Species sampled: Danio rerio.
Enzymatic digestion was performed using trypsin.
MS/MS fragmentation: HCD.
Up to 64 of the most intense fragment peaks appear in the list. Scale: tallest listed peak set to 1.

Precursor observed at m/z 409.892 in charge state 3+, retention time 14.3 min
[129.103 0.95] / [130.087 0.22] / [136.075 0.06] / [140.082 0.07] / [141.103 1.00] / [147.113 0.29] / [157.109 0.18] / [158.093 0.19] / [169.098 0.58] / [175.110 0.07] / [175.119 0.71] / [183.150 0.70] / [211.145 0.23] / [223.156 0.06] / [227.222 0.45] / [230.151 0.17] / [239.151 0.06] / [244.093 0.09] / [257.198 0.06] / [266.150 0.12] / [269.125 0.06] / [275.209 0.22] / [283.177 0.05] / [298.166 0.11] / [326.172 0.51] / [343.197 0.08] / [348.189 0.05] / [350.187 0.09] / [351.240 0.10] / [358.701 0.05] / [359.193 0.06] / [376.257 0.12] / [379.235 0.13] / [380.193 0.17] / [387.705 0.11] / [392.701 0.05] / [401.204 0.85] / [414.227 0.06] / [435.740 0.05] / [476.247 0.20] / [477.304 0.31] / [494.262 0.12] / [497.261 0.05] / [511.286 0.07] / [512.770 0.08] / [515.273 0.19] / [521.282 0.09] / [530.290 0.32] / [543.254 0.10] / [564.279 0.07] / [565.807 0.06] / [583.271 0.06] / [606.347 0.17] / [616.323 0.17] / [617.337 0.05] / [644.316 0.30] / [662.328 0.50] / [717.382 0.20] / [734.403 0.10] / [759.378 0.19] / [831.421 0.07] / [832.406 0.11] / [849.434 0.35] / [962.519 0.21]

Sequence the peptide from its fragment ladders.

Neutral mass 1226.654 Da (precursor m/z 409.892, 3+).

From the C-terminus, the y series, with water plus one proton (19.018) as its origin:
y1 147.113: +128.095 = K
y2 275.209: +128.096 = K
y3 376.257: +101.048 = T
y4 477.304: +101.047 = T
y5 606.347: +129.043 = E
y6 734.403: +128.056 = Q
y7 849.434: +115.031 = D
y8 962.519: +113.085 = L/I
Interval from the last y ion to the full peptide (MH+): 265.14 = tentatively H + K, order unknown

We read the b series from the N-terminus, starting from a proton (1.007):
b2 169.098: +168.091 = tentatively A + P, order unknown
b3 266.150: +97.052 = P
b4 379.235: +113.085 = L/I
b5 494.262: +115.027 = D

So far the sequence reads [168.091 Da]PLDQETTKK, with masses in place of the unread parts. Each L may be isoleucine.

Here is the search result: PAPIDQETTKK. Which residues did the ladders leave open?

168.091: PA, 168.090 by calculation
Peptide mass: 1226.651 Da (calculated).

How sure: 0.99
Fragment ions:
y1: 147.11
y2: 275.21
y3: 376.26
y4: 477.30
y5: 606.35
y6: 734.40
y7: 849.43
y8: 962.52
y9^2: 530.29
y10^2: 565.81
b2: 169.10
b3: 266.15
b4: 379.24
b5: 494.26
y1-H2O: 129.10
y1-NH3: 130.09
y2-H2O: 257.20
y4-H2O^2: 230.15
y6-NH3: 717.38
y6-H2O^2: 358.70
y6-NH3^2: 359.19
y7-H2O: 831.42
y7-NH3: 832.41
y9-H2O^2: 521.28
b5-H2O: 476.25
a2: 141.10
a4: 351.24
internal-PID: 326.17
internal-PIDQE: 583.27